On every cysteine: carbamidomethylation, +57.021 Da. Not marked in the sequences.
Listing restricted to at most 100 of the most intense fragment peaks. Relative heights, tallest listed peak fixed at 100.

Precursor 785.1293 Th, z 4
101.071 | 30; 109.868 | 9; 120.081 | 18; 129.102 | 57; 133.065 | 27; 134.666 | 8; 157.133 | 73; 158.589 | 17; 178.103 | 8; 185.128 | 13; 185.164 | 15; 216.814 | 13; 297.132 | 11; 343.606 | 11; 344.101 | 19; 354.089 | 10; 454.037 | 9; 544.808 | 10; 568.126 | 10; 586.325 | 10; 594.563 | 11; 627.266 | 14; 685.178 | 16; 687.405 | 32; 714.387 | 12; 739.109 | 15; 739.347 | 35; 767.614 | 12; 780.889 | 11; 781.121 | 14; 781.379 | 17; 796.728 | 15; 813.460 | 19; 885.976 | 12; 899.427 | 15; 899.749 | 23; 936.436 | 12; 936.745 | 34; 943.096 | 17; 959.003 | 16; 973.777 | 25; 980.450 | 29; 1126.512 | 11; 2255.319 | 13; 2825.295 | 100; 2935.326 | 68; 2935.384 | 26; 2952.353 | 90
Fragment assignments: 687.405 y6, 544.808 y10 2+, 899.427 y23 3+, 2825.295 y24 +E, 185.128 b2 +AL, 129.102 y1-H2O, 2935.384 y25-H2O, 157.133 a2, 101.071 Q immonium, 120.081 F immonium
Suggested sequence: ALQECMQHNFSVFREGDAMAKGLEQLK
Confidence: 0.60
Neutral mass: 3136.488 Da

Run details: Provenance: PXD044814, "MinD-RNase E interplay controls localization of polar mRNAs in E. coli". The biological material was derived from Escherichia coli. The study asks which proteins localize E. coli mRNAs to the cell poles. Polar transcripts tagged with MS2 binding sites, or an untagged binding-site control, were expressed in a minicell-producing strain. Proteins bound to MS2-GFP were pulled down from purified minicells with anti-GFP and identified by LC-MS/MS. The sample: strain: chi1488 (minicell-producing); material: minicells (cell poles); extract: anti-GFP pull-down of MS2-GFP-bound RNA, on-bead tryptic digest. Enzyme used for proteolysis: trypsin. The mass spectrometer used for acquisition was Q Exactive Plus. Fragments with a clear isotope pattern were recalculated as singly charged ions.